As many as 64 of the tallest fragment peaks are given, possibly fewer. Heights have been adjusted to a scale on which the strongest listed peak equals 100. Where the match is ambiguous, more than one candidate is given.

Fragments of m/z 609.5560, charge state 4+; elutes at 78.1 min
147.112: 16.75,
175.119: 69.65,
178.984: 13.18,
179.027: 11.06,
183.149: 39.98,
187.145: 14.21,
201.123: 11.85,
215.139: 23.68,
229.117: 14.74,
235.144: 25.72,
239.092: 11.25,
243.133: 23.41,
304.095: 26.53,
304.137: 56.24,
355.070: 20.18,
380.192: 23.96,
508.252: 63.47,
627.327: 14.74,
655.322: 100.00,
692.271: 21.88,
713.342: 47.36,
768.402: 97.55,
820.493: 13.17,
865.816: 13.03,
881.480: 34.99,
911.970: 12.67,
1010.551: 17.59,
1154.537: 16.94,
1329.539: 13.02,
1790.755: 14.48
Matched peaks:
175.12 → y1 +R
713.34 → y11^2
243.13 → b2 +(ac)-SL
380.19 → b3 +H
508.25 → b4 +Q
655.32 → b5 +F
768.40 → b6 +L
881.48 → b7 +L
215.14 → a2
627.33 → a5
Top hit: (ac)-SLHQFLLEPITC(cam)HAWNRDR [fairly high]
Modified residues: acetylation on the N-terminus and carbamidomethylation on C12 | Elemental formula: C108H163N33O30S | Calculated monoisotopic mass: 2434.1964 Da | Explained intensity: 56% | Cleavages seen: 8 of 18 | Taxon: Bos taurus

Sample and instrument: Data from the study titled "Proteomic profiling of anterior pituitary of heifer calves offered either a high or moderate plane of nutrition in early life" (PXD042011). The sample is from Bos taurus. Sample conditions: material: anterior pituitary; time: 21 weeks of age. Protein digestion was performed with trypsin. Acquired on Q Exactive HF with HCD.